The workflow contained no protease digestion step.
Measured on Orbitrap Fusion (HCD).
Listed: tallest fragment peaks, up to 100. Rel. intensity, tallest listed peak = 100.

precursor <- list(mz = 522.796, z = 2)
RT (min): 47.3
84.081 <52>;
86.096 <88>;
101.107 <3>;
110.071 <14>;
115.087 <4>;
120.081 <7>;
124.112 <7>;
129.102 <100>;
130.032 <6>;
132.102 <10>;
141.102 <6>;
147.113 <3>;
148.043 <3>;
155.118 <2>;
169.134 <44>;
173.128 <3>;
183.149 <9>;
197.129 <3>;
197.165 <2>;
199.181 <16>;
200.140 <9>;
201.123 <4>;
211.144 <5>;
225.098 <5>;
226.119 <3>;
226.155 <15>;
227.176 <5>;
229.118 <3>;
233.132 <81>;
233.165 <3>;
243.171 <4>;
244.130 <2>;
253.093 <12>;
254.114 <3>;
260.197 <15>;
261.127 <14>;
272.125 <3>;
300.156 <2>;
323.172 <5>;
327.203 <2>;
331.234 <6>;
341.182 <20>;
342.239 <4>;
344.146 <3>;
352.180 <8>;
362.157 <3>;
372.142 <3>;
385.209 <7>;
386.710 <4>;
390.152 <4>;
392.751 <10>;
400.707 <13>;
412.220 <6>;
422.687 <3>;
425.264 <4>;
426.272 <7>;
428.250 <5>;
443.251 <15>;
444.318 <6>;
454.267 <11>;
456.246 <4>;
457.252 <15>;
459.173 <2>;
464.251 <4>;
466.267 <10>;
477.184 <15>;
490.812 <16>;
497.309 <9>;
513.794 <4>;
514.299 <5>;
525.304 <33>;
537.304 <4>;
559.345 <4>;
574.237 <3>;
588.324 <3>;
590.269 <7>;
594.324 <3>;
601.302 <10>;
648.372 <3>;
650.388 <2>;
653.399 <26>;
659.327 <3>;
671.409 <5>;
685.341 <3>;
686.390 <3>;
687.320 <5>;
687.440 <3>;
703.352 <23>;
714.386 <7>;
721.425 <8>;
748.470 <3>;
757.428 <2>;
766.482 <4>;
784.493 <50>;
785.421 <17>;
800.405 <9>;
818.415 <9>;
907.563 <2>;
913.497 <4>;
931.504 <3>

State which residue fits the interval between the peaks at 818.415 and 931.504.
Delta = 113.089; match: leucine or isoleucine (L/I) (residue mass 113.084).

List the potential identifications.
1. ILSHHDPLL - 99%

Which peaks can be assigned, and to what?
132.102  y1 +L
342.239  y3 +PL
594.324  y5 +HD
818.415  y7 +SH
931.504  y8 +L
227.176  b2 +IL
588.324  b5 +SHH
703.352  b6 +D
352.180  b6++
800.405  b7 +P
400.707  b7++
913.497  b8 +L
457.252  b8++
685.341  b6-H2O
199.181  a2
513.794  precursor-H2O++
344.146  int(SHH-H2O)
362.157  int(SHH)
390.152  int(HHD)
477.184  int(SHHD)
86.096  L/I immonium
110.071  H immonium
Likely co-fragmented peptide: M[+15.9949]LPKDIAKL (2+, m/z 522.81): y2 260.197, b2 261.127, y3 331.234, y4 444.318, y5 559.345, b5 601.302, y6 687.440, b6 714.386, y7 784.493, b7 785.421